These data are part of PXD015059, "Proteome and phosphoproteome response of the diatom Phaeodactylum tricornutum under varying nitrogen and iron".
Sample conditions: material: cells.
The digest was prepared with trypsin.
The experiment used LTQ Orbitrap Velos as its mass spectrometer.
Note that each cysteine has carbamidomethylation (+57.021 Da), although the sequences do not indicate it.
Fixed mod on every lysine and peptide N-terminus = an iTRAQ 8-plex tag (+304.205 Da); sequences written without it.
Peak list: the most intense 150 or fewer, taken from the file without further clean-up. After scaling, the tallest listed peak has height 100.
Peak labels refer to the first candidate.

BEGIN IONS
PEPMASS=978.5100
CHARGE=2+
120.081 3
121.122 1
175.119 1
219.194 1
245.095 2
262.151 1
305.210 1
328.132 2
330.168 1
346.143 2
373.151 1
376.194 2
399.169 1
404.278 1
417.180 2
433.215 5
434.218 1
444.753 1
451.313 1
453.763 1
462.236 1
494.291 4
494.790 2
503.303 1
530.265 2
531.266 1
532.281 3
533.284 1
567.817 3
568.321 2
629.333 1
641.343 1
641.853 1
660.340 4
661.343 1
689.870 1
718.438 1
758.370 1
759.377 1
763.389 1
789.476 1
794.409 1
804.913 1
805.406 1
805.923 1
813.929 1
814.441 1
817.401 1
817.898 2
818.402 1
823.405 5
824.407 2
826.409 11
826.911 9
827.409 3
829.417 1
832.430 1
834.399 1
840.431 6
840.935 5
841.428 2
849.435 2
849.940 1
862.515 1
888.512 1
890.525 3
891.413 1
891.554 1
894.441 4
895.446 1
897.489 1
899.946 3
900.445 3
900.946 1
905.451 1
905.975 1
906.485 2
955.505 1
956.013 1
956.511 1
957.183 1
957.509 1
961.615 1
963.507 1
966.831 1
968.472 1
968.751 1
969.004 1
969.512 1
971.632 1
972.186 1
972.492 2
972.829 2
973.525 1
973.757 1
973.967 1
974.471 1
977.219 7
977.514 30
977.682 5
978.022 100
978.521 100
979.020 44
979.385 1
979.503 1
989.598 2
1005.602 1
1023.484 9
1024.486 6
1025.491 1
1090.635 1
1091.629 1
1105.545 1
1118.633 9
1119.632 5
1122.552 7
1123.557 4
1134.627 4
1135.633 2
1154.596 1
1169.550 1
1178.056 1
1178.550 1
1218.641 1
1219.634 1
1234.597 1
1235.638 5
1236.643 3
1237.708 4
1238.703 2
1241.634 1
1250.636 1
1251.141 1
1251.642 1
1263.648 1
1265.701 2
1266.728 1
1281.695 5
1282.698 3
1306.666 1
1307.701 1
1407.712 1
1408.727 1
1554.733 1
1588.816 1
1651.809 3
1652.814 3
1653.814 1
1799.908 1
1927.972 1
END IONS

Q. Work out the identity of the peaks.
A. {"175.119": "y1", "262.151": "y2", "376.194": "y3", "433.215": "y4", "532.281": "y5", "660.340": "y6", "823.405": "y7", "894.441": "y8", "1023.484": "y9", "1122.552": "y10", "1235.638": "y11", "1306.666": "y12", "1407.712": "y13", "462.236": "int(AYQV)", "305.210": "intact tag", "121.122": "reporter", "434.218": "y4 M+1", "533.284": "y5 M+1", "661.343": "y6 M+1", "824.407": "y7 M+1", "895.446": "y8 M+1", "1024.486": "y9 M+1", "1025.491": "y9 M+2", "1123.557": "y10 M+1", "1236.643": "y11 M+1", "1408.727": "y13 M+1"}

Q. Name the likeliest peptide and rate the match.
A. PM(ox)TALVEAYQVGNSR
Est. probability: 99%

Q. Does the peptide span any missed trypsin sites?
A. It has none.